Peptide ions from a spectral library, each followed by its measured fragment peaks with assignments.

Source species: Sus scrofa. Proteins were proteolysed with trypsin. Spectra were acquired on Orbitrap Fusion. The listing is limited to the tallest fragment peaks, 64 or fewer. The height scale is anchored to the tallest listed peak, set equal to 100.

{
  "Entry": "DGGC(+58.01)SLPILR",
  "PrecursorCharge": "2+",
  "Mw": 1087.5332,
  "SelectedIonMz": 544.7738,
  "peakList": [[120.080, 3.99], [129.102, 3.38], [130.086, 1.86], [134.027, 9.71], [136.075, 1.85], [143.117, 3.11], [145.060, 4.88, "a2"], [147.113, 2.35], [157.061, 2.67], [159.113, 2.24], [171.149, 10.57], [173.055, 10.35, "b2"], [173.459, 2.95], [173.469, 12.70], [175.118, 10.18, "y1"], [185.055, 2.62], [187.144, 1.83], [191.048, 3.05], [199.144, 3.53], [201.123, 3.90, "SL internal"], [203.102, 9.50], [229.118, 1.93], [230.077, 15.16, "b3"], [231.097, 5.06], [249.673, 3.89], [258.144, 1.85], [260.197, 2.53], [288.119, 3.77], [288.203, 5.20, "y2"], [298.141, 1.97], [314.171, 4.18], [339.204, 2.42], [351.094, 2.36], [363.097, 7.92, "a4"], [366.178, 1.85], [368.120, 3.42], [386.131, 2.85], [391.092, 3.19, "b4"], [401.288, 2.00, "y3"], [412.183, 4.34], [430.302, 2.00], [456.681, 1.85], [459.156, 2.35], [460.115, 2.21, "b5-H2O"], [478.267, 7.85], [481.316, 3.50, "y4-NH3"], [498.340, 100.00, "y4"], [528.185, 2.11], [549.304, 4.32], [563.216, 2.11], [563.333, 2.31], [573.200, 1.90, "b6-H2O"], [584.376, 2.34], [611.424, 17.04, "y5"], [662.387, 3.42], [698.457, 51.17, "y6"], [712.434, 2.31], [775.462, 2.26], [826.479, 4.64], [827.472, 1.84], [859.470, 13.71, "y7"], [890.497, 10.55], [916.491, 8.14, "y8"], [939.563, 2.91]]
}
Match probability: 99%

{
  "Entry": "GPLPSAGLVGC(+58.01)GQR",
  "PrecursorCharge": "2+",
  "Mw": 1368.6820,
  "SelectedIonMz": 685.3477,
  "peakList": [[120.080, 2.79], [127.085, 17.87, "a2"], [129.101, 7.26, "VG-CO internal"], [129.111, 1.12], [130.086, 1.86], [136.074, 4.70], [147.113, 2.57], [147.404, 1.52], [155.080, 22.88, "b2"], [157.096, 2.91, "VG internal"], [163.838, 1.72], [173.468, 5.53], [175.118, 3.72, "y1"], [183.148, 2.18], [185.091, 4.10, "PS internal"], [192.818, 2.00], [201.123, 3.94], [218.863, 2.62], [228.135, 2.04], [238.119, 3.72, "PSA-H2O internal"], [240.170, 4.46, "a3"], [244.164, 3.22], [250.153, 3.56, "b3-H2O"], [256.128, 3.50, "PSA internal"], [268.164, 9.92, "b3"], [313.151, 2.23, "PSAG internal"], [360.198, 3.71, "y3"], [365.222, 2.32, "b4"], [398.241, 3.70], [408.224, 2.37], [426.233, 5.79, "PSAGL internal"], [427.549, 2.23], [452.238, 2.17], [479.920, 2.94], [479.990, 2.57], [481.186, 2.37], [495.291, 2.93, "a6"], [496.190, 10.85], [499.228, 10.48], [505.277, 3.16, "b6-H2O"], [518.205, 3.18], [521.211, 2.45, "y4"], [523.283, 2.88, "b6"], [525.302, 5.76, "PSAGLV internal"], [551.769, 100.00, "y11 2+"], [578.234, 24.24, "y5"], [608.306, 5.65, "y12 2+"], [662.333, 3.26], [677.303, 20.02, "y6"], [790.383, 7.18, "y7"], [791.400, 3.60], [847.407, 27.78, "y8"], [918.448, 17.11, "y9"], [953.423, 2.94], [1005.477, 18.82, "y10"], [1102.531, 83.74, "y11"], [1141.545, 3.90], [1215.611, 6.29, "y12"]]
}
Match probability: 99%

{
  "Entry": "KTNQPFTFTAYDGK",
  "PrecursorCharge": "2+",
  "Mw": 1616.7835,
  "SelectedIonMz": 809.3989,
  "peakList": [[147.113, 1.27, "y1"], [173.479, 100.00], [173.497, 16.63], [173.507, 4.44], [204.134, 4.01, "y2"], [283.140, 1.41], [319.161, 2.24, "y3"], [455.229, 1.64, "b4-NH3"], [472.253, 1.10, "b4"], [480.800, 1.11], [482.224, 1.86, "y4"], [553.263, 1.42, "y5"], [573.778, 1.10, "y10 2+"], [637.812, 1.08, "y11 2+"], [643.839, 6.45], [654.306, 1.31, "y6"], [716.371, 1.08, "b6"], [762.406, 1.26], [766.558, 1.13], [782.388, 1.12], [800.383, 3.25, "precursor-H2O 2+"], [800.887, 4.49, "precursor-NH3 2+"], [858.438, 1.33], [858.937, 2.09], [880.459, 1.68], [902.431, 1.78, "y8"], [922.454, 1.00], [937.489, 2.75], [964.481, 1.08, "b8"], [970.162, 1.22], [1049.504, 1.51, "y9"], [1135.583, 1.49], [1136.577, 1.73, "b10"], [1146.547, 11.33, "y10"], [1192.616, 1.74], [1286.665, 3.22], [1288.658, 1.11], [1388.654, 1.55, "y12"], [1414.663, 2.55, "b12"], [1471.688, 1.09, "b13"], [1489.704, 1.97, "y13"], [1490.725, 1.65]]
}
Match probability: 99%

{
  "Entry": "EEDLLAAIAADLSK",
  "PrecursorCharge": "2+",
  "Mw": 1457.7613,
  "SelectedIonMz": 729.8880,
  "peakList": [[129.809, 3.58], [149.941, 2.82], [173.461, 14.71], [173.496, 36.30], [173.505, 15.17], [173.528, 5.02], [199.176, 4.03], [201.123, 6.79, "LS internal"], [213.086, 4.41], [231.097, 6.84, "a2"], [234.144, 4.56, "y2"], [241.082, 11.65, "b2-H2O"], [259.093, 5.80, "b2"], [278.266, 4.22], [315.170, 3.49], [347.230, 8.00, "y3"], [356.109, 24.37, "b3-H2O"], [358.163, 6.58, "EDL internal"], [371.192, 4.93, "IAAD internal"], [374.120, 20.85, "b3"], [441.200, 18.60], [459.207, 10.17, "a4"], [462.257, 12.08, "y4"], [469.195, 20.35, "b4-H2O"], [487.204, 11.30, "b4"], [496.300, 4.08], [533.293, 14.15, "y5"], [558.250, 3.76], [572.291, 4.82, "a5"], [582.280, 10.63, "b5-H2O"], [600.294, 7.48, "b5"], [604.330, 32.03, "y6"], [653.318, 10.89, "b6-H2O"], [671.324, 6.16, "b6"], [717.416, 30.25, "y7"], [788.452, 46.48, "y8"], [859.489, 100.00, "y9"], [972.575, 41.89, "y10"], [1001.514, 4.70], [1085.660, 8.77, "y11"], [1200.682, 15.88, "y12"], [1252.229, 4.68]]
}
Match probability: 99%